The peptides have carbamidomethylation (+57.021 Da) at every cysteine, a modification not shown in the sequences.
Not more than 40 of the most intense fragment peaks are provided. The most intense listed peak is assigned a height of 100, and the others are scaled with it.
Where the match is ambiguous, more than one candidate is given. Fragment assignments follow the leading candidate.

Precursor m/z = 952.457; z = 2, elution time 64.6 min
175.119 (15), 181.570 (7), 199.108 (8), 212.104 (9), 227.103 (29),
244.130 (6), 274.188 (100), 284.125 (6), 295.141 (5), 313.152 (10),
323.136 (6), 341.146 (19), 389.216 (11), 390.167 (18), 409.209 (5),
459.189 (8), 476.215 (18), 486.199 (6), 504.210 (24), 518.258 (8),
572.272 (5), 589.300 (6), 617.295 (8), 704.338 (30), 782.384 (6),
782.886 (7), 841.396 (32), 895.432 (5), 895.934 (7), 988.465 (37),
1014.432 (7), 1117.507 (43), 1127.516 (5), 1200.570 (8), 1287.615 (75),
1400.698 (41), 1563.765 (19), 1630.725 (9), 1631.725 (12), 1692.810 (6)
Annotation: {"y1 +R": 175.12, "y2 +V": 274.19, "y3 +D": 389.22, "y4 +E": 518.26, "y5 +W": 704.34, "y6 +H": 841.40, "y7 +F": 988.47, "y8 +E": 1117.51, "y9 +K(ac)": 1287.62, "y10 +I": 1400.70, "y11 +Y": 1563.77, "y11^2": 782.38, "y12 +E": 1692.81, "y13^2 +P": 895.43, "b3 +GGP": 212.10, "b4 +E": 341.15, "b5 +Y": 504.21, "b6 +I": 617.30, "b10": 1200.57, "b13 +WED": 1630.73, "b4-18": 323.14, "b5-18": 486.20, "a4": 313.15, "a5": 476.22, "a6": 589.30, "int PE-28": 199.11, "int PE": 227.10, "int GPE": 284.13, "int PEY": 390.17, "y11^2 iso1": 782.89, "y13^2 iso1": 895.93, "b13 iso1": 1631.73}
Peptide call: GGPEYIK(ac)EFHWEDVR
ID confidence: 99%
Not ruled out: none
Modified residues: acetylation on K7; Monoisotopic mass: 1902.8901 Da; Intensity explained: 93%; Protein: ATP-dependent 6-phosphofructokinase subunit beta (PFK2, P16862); Position in protein: 242-256; Organism: Saccharomyces cerevisiae; Precursor neutral mass: 1902.899 Da; Order taken from the database: none

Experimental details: The sample comes from Saccharomyces cerevisiae. Sample details: material: cells; medium: medium lacking leucine and uracil. Proteolysis: trypsin. Note that the data were acquired on Orbitrap Eclipse with HCD fragmentation.